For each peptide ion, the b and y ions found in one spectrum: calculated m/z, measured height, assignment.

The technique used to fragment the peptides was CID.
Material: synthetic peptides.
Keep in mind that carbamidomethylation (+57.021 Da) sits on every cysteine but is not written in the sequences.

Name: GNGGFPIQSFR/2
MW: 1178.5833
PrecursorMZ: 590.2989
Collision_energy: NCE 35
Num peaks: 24
172.072 1 b2+
175.119 1 y1+
229.093 1 b3+
286.115 1 b4+
322.187 2 y2+
374.211 7 y6++
409.219 9 y3+
433.183 9 b5+
447.745 3 y7++
476.256 1 y8++
504.767 7 y9++
530.236 1 b6+
537.278 8 y4+
561.788 1 y10++
643.320 2 b7+
650.362 2 y5+
747.415 100 y6+
771.378 3 b8+
858.410 1 b9+
894.483 5 y7+
951.505 3 y8+
1005.479 1 b10+
1008.526 3 y9+
1122.569 1 y10+

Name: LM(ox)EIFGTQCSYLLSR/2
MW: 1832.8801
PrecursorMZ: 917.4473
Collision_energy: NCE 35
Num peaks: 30
261.127 2 b2+
262.151 3 y2+
375.235 16 y3+
390.169 21 b3+
488.319 17 y4+
503.253 23 b4+
564.279 1 y9++
650.322 17 b5+
651.382 12 y5+
666.324 5 y11++
707.343 8 b6+
722.866 1 y12++
738.414 14 y6+
787.388 10 y13++
808.391 14 b7+
860.905 7 y14++
898.445 36 y7+
936.450 7 b8+
1026.504 27 y8+
1096.480 7 b9+
1127.551 19 y9+
1183.512 3 b10+
1184.573 100 y10+
1331.641 94 y11+
1346.576 10 b11+
1444.725 17 y12+
1459.660 10 b12+
1572.744 12 b13+
1573.768 26 y13+
1659.776 4 b14+

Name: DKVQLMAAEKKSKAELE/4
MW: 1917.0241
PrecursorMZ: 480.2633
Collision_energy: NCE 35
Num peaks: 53
148.060 8 y1+
172.102 1 b3++
236.132 1 b4++
244.129 4 b2+
261.145 3 y2+
292.674 3 b5++
295.163 1 y5++
311.519 3 y8+++
343.198 2 b3+
354.533 1 y9+++
358.194 5 b6++
372.202 3 b10+++
378.212 3 y10+++
390.187 2 y3+
393.713 8 b7++
401.891 8 y11+++
414.901 5 b11+++
429.231 6 b8++
445.571 18 y12+++
461.224 12 y4+
466.774 20 y8++
471.256 64 b4+
483.266 1 y13+++
486.610 2 b13+++
493.752 3 b9++
525.952 4 y14+++
531.295 3 y9++
553.303 8 b15+++
558.975 10 y15+++
566.814 10 y10++
584.340 27 b5+
589.319 8 y5+
590.998 60 b16+++
601.673 3 y16+++
602.333 100 y11++
665.363 1 b12++
667.853 41 y12++
676.351 3 y6+
715.381 7 b6+
724.395 7 y13++
729.411 2 b13++
764.929 3 b14++
786.418 1 b7+
788.424 1 y14++
804.446 1 y7+
829.451 1 b15++
837.958 1 y15++
857.455 1 b8+
902.006 1 y16++
932.541 1 y8+
986.498 1 b9+
1061.584 1 y9+
1114.593 1 b10+

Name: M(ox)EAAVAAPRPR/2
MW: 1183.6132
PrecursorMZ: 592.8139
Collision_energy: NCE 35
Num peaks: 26
175.119 2 y1+
272.172 14 y2+
277.085 7 b2+
298.685 2 y5++
334.204 6 y6++
348.122 16 b3+
383.738 8 y7++
419.159 20 b4+
419.256 20 y8++
428.273 2 y3+
454.775 100 y9++
457.232 1 b9++
505.758 1 b10++
518.228 12 b5+
519.296 6 y10++
525.326 46 y4+
596.363 7 y5+
660.302 5 b7+
667.400 43 y6+
757.355 1 b8+
766.468 14 y7+
837.505 7 y8+
908.542 4 y9+
913.456 12 b9+
1010.509 3 b10+
1037.585 1 y10+